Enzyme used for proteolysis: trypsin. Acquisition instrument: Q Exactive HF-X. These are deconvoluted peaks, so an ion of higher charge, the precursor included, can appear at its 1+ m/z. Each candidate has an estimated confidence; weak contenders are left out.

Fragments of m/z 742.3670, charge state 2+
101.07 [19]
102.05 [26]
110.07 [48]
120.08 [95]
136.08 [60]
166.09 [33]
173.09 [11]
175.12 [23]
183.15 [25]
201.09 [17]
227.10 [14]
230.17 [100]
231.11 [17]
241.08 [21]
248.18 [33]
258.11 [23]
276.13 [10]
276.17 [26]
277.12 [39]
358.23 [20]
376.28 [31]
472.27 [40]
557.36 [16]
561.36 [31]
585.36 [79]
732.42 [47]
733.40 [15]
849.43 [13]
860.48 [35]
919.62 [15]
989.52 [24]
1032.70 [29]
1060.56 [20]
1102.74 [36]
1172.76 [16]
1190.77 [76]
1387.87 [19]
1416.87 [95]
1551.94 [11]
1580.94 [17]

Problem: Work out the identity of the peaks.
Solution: 166.09 y1+ +F | 358.23 b1+ +[TMT6plex]-Q | 472.27 b2+ +N | 585.36 b3+ +L | 732.42 b4+ +F | 860.48 b5+ +Q | 989.52 b6+ +E | 1060.56 b7+ +A | 277.12 y2-H2O+ | 557.36 a3+ | 101.07 Imm-Q | 102.05 Imm-E | 120.08 Imm-F | 230.17 whole tag

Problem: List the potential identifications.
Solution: [TMT6plex]-QNLFQEAEEF
Confidence: 99%

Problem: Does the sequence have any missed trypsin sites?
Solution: Zero.

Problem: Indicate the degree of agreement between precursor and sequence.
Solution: The expected m/z is 742.3670, making the error +0.1 ppm.

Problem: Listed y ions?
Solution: y1.